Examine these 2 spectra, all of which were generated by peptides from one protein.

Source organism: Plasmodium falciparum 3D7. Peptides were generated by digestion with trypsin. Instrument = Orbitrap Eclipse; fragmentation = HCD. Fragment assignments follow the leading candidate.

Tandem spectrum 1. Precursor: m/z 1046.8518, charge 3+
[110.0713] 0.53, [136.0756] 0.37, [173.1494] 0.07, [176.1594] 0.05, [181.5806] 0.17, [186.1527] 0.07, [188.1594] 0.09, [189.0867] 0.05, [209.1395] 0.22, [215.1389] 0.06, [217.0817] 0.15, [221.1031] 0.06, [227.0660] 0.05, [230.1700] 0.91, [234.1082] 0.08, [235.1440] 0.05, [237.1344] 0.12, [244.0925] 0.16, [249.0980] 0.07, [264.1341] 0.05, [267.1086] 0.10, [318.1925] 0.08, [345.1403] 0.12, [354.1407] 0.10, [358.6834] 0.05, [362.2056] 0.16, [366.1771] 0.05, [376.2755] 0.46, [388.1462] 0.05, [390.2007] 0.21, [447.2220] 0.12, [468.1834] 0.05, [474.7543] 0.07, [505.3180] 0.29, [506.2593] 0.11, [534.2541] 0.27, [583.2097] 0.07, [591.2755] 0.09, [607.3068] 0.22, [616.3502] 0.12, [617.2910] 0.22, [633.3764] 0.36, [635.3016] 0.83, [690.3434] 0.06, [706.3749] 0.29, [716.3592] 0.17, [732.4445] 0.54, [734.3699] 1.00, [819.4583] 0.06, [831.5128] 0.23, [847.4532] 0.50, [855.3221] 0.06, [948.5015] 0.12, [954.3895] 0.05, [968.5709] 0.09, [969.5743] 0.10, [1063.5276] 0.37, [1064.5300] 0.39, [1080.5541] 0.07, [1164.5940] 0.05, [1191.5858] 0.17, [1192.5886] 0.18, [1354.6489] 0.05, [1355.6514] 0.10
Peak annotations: b5 734.3699, cleaved tag 230.1700, b4 635.3016, y4 732.4445, imm H 110.0713, b6 847.4532, y1 376.2755, b8 13C 1064.5300, imm Y 136.0756, b8 1063.5276, y3 633.3764, a5 706.3749, y2 505.3180, b3 534.2541, y5 831.5128, a4 607.3068, HV-CO internal 209.1395, b4-H2O 617.2910, b1 390.2007, b9 13C 1192.5886, b5-H2O 716.3592, b9 1191.5858, a1 362.2056, DQ internal 244.0925, TD internal 217.0817, y3-NH3 616.3502, b2 447.2220, TDQ internal 345.1403, HV internal 237.1344, b7 948.5015, a3 506.2593, EH internal 267.1086, y6 13C 969.5743, SEH internal 354.1407, y6 968.5709, EH-H2O internal 249.0980, IT internal 215.1389, a6 819.4583, b10 1354.6489, ST internal 189.0867, EHV internal 366.1771, NSEH internal 468.1834, SGQD internal 388.1462
Best match: [+229.1629]-C[+57.0215]GSTVITDQYVSGQDNSEHVVQEK[+229.1629] (99%)

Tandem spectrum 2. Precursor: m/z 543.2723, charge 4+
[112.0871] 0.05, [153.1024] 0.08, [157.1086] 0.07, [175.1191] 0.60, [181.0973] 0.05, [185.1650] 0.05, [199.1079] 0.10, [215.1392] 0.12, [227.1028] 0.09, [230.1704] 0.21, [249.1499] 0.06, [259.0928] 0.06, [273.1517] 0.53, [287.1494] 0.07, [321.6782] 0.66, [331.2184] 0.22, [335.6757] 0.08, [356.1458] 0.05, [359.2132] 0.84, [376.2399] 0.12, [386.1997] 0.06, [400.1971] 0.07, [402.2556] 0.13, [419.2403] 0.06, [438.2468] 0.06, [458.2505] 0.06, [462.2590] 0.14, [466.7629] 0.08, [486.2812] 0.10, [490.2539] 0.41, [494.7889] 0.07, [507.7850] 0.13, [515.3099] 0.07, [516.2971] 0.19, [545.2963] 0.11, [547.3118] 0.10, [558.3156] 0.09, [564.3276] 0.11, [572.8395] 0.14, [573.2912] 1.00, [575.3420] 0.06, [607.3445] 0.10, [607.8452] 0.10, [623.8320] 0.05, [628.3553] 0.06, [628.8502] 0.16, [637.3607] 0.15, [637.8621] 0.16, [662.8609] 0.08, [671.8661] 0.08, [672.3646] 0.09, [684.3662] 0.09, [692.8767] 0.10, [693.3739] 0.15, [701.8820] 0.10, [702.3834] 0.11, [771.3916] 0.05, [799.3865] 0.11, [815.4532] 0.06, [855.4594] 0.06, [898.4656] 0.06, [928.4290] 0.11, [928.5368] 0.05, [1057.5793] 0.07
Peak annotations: b3-H3PO4 573.2912, b1 359.2132, y1 175.1191, b2 490.2539, y2 331.2184, cleaved tag 230.1704, y8^2 516.2971, y10-NH3^2 628.8502, y10^2 13C 637.8621, y11-NH3^2 693.3739, y10^2 637.3607, a2 462.2590, y9^2 572.8395, y8-NH3^2 507.7850, y9-NH3^2 564.3276, b5-H3PO4 799.3865, b6-H3PO4 928.4290, y11^2 13C 702.3834, y11-H2O^2 692.8767, y11^2 701.8820, PE-CO internal 199.1079, PE internal 227.1028, y4-NH3 558.3156, y7^2 466.7629, y1-H2O 157.1086, y10-H2O^2 628.3553, y4 575.3420, y7-NH3^2 458.2505, EE internal 259.0928, PEE internal 356.1458, imm R-NH3 112.0871
Best match: [+229.1629]-EMT[+79.9663]PEEIVNSRPFRR (99%)

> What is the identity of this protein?
DNA/RNA-binding protein ALBA1 (ALBA1, Q8IAX8).

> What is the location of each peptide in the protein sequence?
CGSTVITDQYVSGQDNSEHVVQEK (72-95), EMTPEEIVNSRPFRR (127-141).

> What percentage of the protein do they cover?
39 of 248 residues; coverage 16%.